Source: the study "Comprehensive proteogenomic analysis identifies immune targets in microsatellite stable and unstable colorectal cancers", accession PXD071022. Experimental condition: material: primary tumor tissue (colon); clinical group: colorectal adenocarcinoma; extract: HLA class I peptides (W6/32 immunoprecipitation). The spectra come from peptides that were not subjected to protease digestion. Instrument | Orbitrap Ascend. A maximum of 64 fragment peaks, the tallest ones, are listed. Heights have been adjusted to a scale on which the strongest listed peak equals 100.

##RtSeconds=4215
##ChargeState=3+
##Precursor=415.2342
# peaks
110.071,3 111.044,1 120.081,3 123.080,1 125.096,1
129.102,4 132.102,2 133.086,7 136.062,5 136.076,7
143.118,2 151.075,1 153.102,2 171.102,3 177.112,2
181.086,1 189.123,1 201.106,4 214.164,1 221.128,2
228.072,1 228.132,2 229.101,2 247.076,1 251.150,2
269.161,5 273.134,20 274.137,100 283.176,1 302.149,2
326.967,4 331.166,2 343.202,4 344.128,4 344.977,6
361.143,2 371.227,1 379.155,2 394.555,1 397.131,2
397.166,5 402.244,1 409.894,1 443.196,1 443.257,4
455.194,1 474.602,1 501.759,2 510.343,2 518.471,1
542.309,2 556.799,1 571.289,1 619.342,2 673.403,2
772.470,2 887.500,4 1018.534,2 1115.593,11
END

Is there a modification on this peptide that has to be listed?
No, nothing to report.

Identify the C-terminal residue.
L/I (leucine or isoleucine).

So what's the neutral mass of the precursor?
1242.681 Da [(m/z − 1.00728) × 3].

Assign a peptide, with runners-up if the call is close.
KPMDVYKIHL, secure

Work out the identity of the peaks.
1115.593 y(9); 136.076 imm Y; 269.161 y(2); 887.500 y(7); 110.071 imm H; 673.403 y(5); 251.150 y(2)-H2O; 1018.534 y(8); 132.102 y(1); 510.343 y(4); 772.470 y(6); 556.799 b(9)^2; 571.289 b(5); 455.194 b(4)-NH3

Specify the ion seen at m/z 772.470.
Ion: y(6). m/z: 772.470. Corresponds to the last 6 residues (VYKIHL), charge 1+.

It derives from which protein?
Matrix-remodeling-associated protein 5 (MXRA5, Q9NR99), residues 338 to 347.

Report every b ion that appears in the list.
b5 and b9.

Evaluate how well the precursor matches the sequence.
The calculated m/z equals 415.2338; accordingly, the error equals +1.0 ppm.